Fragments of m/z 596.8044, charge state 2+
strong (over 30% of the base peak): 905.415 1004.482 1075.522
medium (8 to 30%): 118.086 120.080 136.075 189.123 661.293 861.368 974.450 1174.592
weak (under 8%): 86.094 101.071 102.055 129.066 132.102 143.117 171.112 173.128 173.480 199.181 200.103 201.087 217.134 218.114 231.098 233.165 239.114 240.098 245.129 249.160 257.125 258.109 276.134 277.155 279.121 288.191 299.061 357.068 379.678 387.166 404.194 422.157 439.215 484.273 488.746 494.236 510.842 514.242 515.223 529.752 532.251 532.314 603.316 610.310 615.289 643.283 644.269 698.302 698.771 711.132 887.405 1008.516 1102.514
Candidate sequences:
#1 QQFQEPFVAV: 0.99
Monoisotopic mass: 1191.5924 Da | Mass error: +1.5 ppm | Cleavages seen: 7 of 9 | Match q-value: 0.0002 | Protein match: COP9 signalosome complex subunit 5 (COPS5, Q92905) | Protein positions: 159-168 | Species: Homo sapiens | Neutral mass: 1191.594 Da | Order not fixed by the main ion series: P6-F7
Interpreted peaks: [(1004.482, "b8"), (1075.522, "b9"), (905.415, "b7"), (661.293, "b5"), (189.123, "y2"), (120.080, "F immonium"), (118.086, "y1"), (643.283, "b5-H2O"), (644.269, "b5-NH3"), (276.134, "internal QF"), (887.405, "b7-H2O"), (532.314, "y5"), (404.194, "b3"), (171.112, "y2-H2O"), (387.166, "b3-NH3"), (514.242, "b4-H2O"), (240.098, "b2-NH3"), (532.251, "b4"), (515.223, "b4-NH3"), (258.109, "internal QE"), (217.134, "internal PF-CO"), (239.114, "b2-H2O"), (288.191, "y3"), (101.071, "a1"), (102.055, "E immonium"), (257.125, "b2"), (245.129, "internal PF")]
Further peaks fit a co-eluting peptide: YLYEEYLQA/2 at m/z 596.28, with y2 218.114, b2 277.155, b5 698.302, b6 861.368, b7 974.450, b8 1102.514

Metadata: The sample was sourced from Homo sapiens. The sample: run type: fraction series; strain: SK-N-MC expressing HLA-A*02:01; material: cells; health: Ewing sarcoma; treatment: untreated; extract: HLA class I peptides (bb7.2 immunoprecipitation); fraction: 4. The analysis was done without digesting the sample with a protease. Measured on Orbitrap Fusion.